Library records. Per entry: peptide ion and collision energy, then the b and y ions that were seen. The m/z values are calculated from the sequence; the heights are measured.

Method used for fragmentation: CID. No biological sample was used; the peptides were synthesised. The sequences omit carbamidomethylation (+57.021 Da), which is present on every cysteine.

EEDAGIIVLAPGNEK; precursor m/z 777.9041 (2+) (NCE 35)
259.0925 | 6 [b2]
276.1554 | 5 [y2]
374.1194 | 7 [b3]
390.1983 | 15 [y3]
445.1565 | 9 [b4]
447.2198 | 11 [y4]
502.1780 | 19 [b5]
527.3188 | 20 [y10 2+]
544.2725 | 787 [y5]
591.3481 | 3 [y12 2+]
615.2620 | 969 [b6]
615.3097 | 969 [y6]
648.8615 | 9 [y13 2+]
713.3828 | 14 [y14 2+]
728.3461 | 526 [b7]
728.3937 | 526 [y7]
827.4146 | 574 [b8]
827.4622 | 574 [y8]
940.4986 | 999 [b9]
940.5462 | 999 [y9]
1011.5357 | 506 [b10]
1053.6302 | 37 [y10]
1108.5885 | 4 [b11]
1110.6517 | 74 [y11]
1165.6100 | 10 [b12]
1181.6888 | 22 [y12]
1279.6528 | 11 [b13]
1296.7158 | 11 [y13]
1408.6954 | 14 [b14]

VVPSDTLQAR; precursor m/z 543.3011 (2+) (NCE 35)
175.1190 | 2 [y1]
199.1441 | 24 [b2]
246.1561 | 2 [y2]
296.1969 | 1 [b3]
352.1903 | 1 [y6 2+]
374.2146 | 3 [y3]
383.2289 | 2 [b4]
395.7063 | 1 [y7 2+]
444.2327 | 999 [y8 2+]
487.2987 | 5 [y4]
493.7669 | 6 [y9 2+]
498.2558 | 5 [b5]
588.3464 | 4 [y5]
599.3035 | 2 [b6]
703.3734 | 4 [y6]
712.3876 | 2 [b7]
790.4053 | 3 [y7]
840.4462 | 5 [b8]
887.4581 | 113 [y8]
911.4833 | 2 [b9]

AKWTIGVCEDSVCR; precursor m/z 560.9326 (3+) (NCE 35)
168.0784 | 2 [y2 2+]
175.1190 | 26 [y1]
200.1394 | 68 [b2]
217.6126 | 13 [y3 2+]
244.1368 | 7 [b4 2+]
261.1287 | 15 [y4 2+]
318.6421 | 30 [y5 2+]
329.1896 | 13 [b6 2+]
335.1496 | 155 [y2]
378.7238 | 23 [b7 2+]
383.1634 | 36 [y6 2+]
386.2187 | 29 [b3]
434.2180 | 135 [y3]
458.7391 | 83 [b8 2+]
463.1787 | 999 [y7 2+]
487.2664 | 125 [b4]
512.7130 | 128 [y8 2+]
521.2501 | 212 [y4]
523.2604 | 219 [b9 2+]
541.2237 | 585 [y9 2+]
580.7739 | 101 [b10 2+]
597.7657 | 212 [y10 2+]
600.3504 | 309 [b5]
624.2899 | 66 [b11 2+]
636.2770 | 239 [y5]
648.2896 | 64 [y11 2+]
657.3719 | 52 [b6]
673.8241 | 50 [b12 2+]
741.3292 | 289 [y12 2+]
753.8394 | 33 [b13 2+]
756.4403 | 476 [b7]
765.3196 | 236 [y6]
805.3767 | 11 [y13 2+]
916.4709 | 47 [b8]
925.3502 | 137 [y7]
1024.4187 | 5 [y8]
1045.5135 | 8 [b9]
1081.4401 | 7 [y9]
1160.5405 | 3 [b10]
1247.5725 | 5 [b11]

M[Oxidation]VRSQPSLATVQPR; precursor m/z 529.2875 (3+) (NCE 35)
175.1190 | 17 [y1]
200.6188 | 3 [y3 2+]
202.1097 | 5 [b3 2+]
247.1111 | 8 [b2]
250.1530 | 12 [y4 2+]
272.1717 | 311 [y2]
300.6768 | 71 [y5 2+]
309.6550 | 38 [b5 2+]
336.1954 | 77 [y6 2+]
358.1814 | 81 [b6 2+]
392.7374 | 320 [y7 2+]
400.2303 | 591 [y3]
401.6974 | 693 [b7 2+]
403.2122 | 26 [b3]
458.2395 | 946 [b8 2+]
484.7798 | 291 [y9 2+]
490.2442 | 22 [b4]
493.7580 | 999 [b9 2+]
499.2987 | 515 [y4]
544.2819 | 643 [b10 2+]
593.8161 | 384 [b11 2+]
600.3464 | 888 [y5]
618.3028 | 374 [b5]
657.8453 | 552 [b12 2+]
670.3757 | 224 [y12 2+]
671.3835 | 822 [y6]
706.3718 | 17 [b13 2+]
715.3556 | 6 [b6]
784.4676 | 222 [y7]
802.3876 | 169 [b7]
871.4996 | 22 [y8]
915.4717 | 98 [b8]
968.5524 | 18 [y9]
986.5088 | 46 [b9]
1087.5564 | 9 [b10]
1183.6429 | 1 [y11]
1186.6249 | 1 [b11]